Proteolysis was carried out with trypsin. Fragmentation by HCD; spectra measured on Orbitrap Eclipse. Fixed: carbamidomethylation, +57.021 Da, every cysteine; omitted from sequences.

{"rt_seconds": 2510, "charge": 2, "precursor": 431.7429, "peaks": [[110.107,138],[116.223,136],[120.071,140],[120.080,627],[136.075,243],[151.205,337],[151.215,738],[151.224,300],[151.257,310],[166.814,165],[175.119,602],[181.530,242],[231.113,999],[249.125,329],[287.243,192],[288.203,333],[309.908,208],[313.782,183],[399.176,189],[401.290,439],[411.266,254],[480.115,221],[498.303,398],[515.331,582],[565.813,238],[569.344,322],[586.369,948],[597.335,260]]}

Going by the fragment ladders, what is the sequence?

The precursor ion at m/z 431.7429 carries charge 2+, so its neutral mass is 861.471 Da.

With water plus a proton (19.018) as the starting point, the y ladder from the C-terminus reads:
y1 175.119: +156.101 = R
y2 288.203: +113.084 = L/I
y3 401.290: +113.087 = L/I
y4 515.331: +114.041 = N
y5 586.369: +71.038 = A
Delta mass, final y ion to intact peptide (MH+): 276.11 = tentatively E + F, order unknown

Reading, N- to C-terminus: [gap 276.11]ANLLR (unresolved stretches are given as masses). Mass does not tell L from I, so L stands for either.

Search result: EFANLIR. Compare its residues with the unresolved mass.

276.11 Da is EF, whose residues add up to 276.111.
Total: 861.471 Da calculated, 861.471 Da from the precursor.

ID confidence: very strong, 99%
Fragment annotation: 120.080 immonium F, 175.119 y1, 249.125 a2, 288.203 y2, 401.290 y3, 498.303 y4-NH3, 515.331 y4, 569.344 y5-NH3, 586.369 y5